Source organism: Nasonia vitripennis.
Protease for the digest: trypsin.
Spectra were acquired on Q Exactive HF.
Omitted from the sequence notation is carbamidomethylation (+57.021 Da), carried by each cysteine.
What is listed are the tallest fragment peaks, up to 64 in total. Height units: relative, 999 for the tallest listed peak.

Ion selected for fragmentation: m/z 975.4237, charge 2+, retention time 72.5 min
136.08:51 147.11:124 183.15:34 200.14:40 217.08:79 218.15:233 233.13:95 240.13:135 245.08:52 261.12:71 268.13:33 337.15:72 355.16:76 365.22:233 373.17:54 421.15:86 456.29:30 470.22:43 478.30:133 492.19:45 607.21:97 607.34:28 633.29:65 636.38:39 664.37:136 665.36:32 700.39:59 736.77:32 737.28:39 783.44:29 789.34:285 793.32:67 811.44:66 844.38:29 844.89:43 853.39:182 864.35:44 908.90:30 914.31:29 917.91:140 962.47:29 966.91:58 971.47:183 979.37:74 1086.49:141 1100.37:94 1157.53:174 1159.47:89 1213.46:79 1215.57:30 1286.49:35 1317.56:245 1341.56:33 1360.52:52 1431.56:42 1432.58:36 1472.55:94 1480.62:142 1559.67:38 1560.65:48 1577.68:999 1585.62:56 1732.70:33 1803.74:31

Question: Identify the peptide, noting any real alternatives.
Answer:
- DEKPYCADCFGELFAK, very strong

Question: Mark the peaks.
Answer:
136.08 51 immonium Y
147.11 124 y1
183.15 34 unknown
200.14 40 y2-H2O
217.08 79 a2
218.15 233 y2
233.13 95 internal-PY-CO
240.13 135 unknown
245.08 52 b2
261.12 71 internal-PY
268.13 33 unknown
337.15 72 unknown
355.16 76 b3-H2O
365.22 233 y3
373.17 54 b3
421.15 86 internal-PYC
456.29 30 unknown
470.22 43 b4
478.30 133 y4
492.19 45 internal-PYCA
607.21 97 internal-PYCAD
607.34 28 y5
633.29 65 b5
636.38 39 unknown
664.37 136 y6
665.36 32 unknown
700.39 59 unknown
736.77 32 b12²⁺
737.28 39 b12²⁺ M+1
783.44 29 unknown
789.34 285 y13²⁺
793.32 67 b6
811.44 66 y7
844.38 29 y14-H2O²⁺
844.89 43 y14-H2O²⁺ M+1
853.39 182 y14²⁺
864.35 44 b7
908.90 30 y15-H2O²⁺
914.31 29 unknown
917.91 140 y15²⁺
962.47 29 unknown
966.91 58 precursor-NH3²⁺
971.47 183 y8
979.37 74 b8
1086.49 141 y9
1100.37 94 unknown
1157.53 174 y10
1159.47 89 unknown
1213.46 79 unknown
1215.57 30 unknown
1286.49 35 b10
1317.56 245 y11
1341.56 33 unknown
1360.52 52 unknown
1431.56 42 unknown
1432.58 36 unknown
1472.55 94 b12
1480.62 142 y12
1559.67 38 y13-H2O
1560.65 48 y13-NH3
1577.68 999 y13
1585.62 56 b13
1732.70 33 b14
1803.74 31 b15